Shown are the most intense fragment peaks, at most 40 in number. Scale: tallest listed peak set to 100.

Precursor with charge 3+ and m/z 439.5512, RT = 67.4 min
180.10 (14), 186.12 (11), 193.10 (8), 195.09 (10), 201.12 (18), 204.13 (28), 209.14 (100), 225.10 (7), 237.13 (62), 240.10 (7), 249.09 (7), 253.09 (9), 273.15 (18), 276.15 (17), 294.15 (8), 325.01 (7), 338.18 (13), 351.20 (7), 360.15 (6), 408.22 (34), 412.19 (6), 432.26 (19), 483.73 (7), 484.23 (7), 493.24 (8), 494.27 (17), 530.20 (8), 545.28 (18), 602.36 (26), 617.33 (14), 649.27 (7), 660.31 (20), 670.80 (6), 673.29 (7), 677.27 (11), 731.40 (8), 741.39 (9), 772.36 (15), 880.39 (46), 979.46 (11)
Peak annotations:
204.13	y2 +GK
351.20	y3 +F
408.22	y4 +G
545.28	y5 +H
273.15	y5++
660.31	y6 +D
412.19	y7++ +Y
880.39	y8 +G
979.46	y9 +V
237.13	b2 +HV
338.18	b3 +T
494.27	b5 +VG
772.36	b7 +YD
483.73	b9++ +HG
186.12	y2-H2O
209.14	a2
195.09	int(HG)
201.12	int(VT)
225.10	int(DH-CO)
253.09	int(DH)
484.23	b9++ 13C
Suggested sequence: HVTVGYDHGFGK
Conf.: firm
Monoisotopic mass: 1315.6309 Da
Precursor mass error: +0.6 ppm
From protein: Riboflavin biosynthesis protein (ribF, Q8KFS8)
Species: Chlorobaculum tepidum
Measured neutral mass: 1315.632 Da
Order taken from the database: H1-V2, G11-K12

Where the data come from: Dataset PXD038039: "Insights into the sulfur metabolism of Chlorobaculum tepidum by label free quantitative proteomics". The origin of the sample is Chlorobaculum tepidum TLS. Sample details: material: whole cell lysate; time: 20 hours post incubation. For digestion, trypsin was used. Precursor fragmentation: HCD.